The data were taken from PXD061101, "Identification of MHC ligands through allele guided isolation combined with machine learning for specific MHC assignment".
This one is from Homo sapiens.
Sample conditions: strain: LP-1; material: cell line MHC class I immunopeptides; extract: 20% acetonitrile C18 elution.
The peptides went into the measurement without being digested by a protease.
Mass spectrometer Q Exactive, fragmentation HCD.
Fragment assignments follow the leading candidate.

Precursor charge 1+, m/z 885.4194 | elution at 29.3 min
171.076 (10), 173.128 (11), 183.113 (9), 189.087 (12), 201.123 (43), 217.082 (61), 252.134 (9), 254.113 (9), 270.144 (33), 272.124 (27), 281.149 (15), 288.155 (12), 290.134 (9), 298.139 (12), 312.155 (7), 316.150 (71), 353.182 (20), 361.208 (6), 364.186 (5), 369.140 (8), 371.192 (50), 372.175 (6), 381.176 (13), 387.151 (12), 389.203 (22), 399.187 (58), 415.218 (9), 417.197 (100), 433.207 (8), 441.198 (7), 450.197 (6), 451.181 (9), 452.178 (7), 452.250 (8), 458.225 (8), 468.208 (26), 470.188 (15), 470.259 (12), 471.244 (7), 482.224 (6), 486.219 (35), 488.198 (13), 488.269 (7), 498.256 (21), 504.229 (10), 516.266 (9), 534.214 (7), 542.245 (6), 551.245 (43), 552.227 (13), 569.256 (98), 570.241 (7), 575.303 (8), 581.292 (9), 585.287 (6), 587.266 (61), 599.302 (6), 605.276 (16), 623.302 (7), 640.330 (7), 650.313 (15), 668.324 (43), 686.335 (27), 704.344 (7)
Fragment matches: 417.197 (b4); 316.150 (b3); 587.266 (b6-18); 217.082 (b2); 399.187 (b4-18); 486.219 (b5-18); 272.124 (internal TST-18); 686.335 (b7-18); 389.203 (a4); 605.276 (b6); 281.149 (y2); 189.087 (a2); 288.155 (a3); 504.229 (b5); 290.134 (internal TST); 704.344 (b7); 364.186 (y3-18)
First choice: SEVTSTVY (98%)
Modifications: none
Intensity explained: 44%
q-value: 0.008
Protein's organism: Homo sapiens
Precursor neutral mass: 884.412 Da
Order not fixed by the main ion series: S1-E2